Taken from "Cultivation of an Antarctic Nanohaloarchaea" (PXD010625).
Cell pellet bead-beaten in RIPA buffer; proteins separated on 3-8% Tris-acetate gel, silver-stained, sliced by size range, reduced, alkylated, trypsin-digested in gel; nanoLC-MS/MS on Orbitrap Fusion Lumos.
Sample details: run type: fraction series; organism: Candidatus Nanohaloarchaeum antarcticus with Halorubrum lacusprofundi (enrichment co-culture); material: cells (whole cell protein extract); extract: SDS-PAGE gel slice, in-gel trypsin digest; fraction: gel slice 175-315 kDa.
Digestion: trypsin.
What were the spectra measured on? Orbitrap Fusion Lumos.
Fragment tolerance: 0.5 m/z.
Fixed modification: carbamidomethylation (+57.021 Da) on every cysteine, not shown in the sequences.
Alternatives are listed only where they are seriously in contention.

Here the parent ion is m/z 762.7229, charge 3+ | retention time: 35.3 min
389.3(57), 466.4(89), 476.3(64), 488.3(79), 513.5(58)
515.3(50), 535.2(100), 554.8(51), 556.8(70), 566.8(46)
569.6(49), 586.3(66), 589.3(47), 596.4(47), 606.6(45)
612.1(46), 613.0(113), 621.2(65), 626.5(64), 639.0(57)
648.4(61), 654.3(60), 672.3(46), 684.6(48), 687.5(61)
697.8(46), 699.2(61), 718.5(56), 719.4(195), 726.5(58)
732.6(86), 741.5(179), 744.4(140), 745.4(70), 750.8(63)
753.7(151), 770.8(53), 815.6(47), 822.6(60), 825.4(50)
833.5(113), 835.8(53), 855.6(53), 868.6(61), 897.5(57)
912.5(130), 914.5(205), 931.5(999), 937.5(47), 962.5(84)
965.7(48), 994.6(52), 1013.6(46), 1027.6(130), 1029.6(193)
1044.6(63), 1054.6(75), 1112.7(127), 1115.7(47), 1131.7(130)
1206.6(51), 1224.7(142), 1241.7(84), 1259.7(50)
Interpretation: VAWDKGEQIQSIPDAIGTAMR 99%
Molecular formula: C99H160N28O32S | Calculated mass: 2285.1474 Da | Error: -0.2 ppm | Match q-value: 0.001 | Measured neutral mass: 2285.147 Da | Stretches of unproven order: V1-W3, D4-G6, E7-Q8, P13-D14, G17-R21
Interpreted peaks:
931.5: y9
914.5: b8
719.4: y7
1224.7: b11-H2O
1027.6: b9
1131.7: y11
613.0: b11-H2O++
535.2: y5
466.4: y9++
1241.7: y12-H2O
1044.6: y10
648.4: y6
1259.7: y12
965.7: y18++
815.6: y15++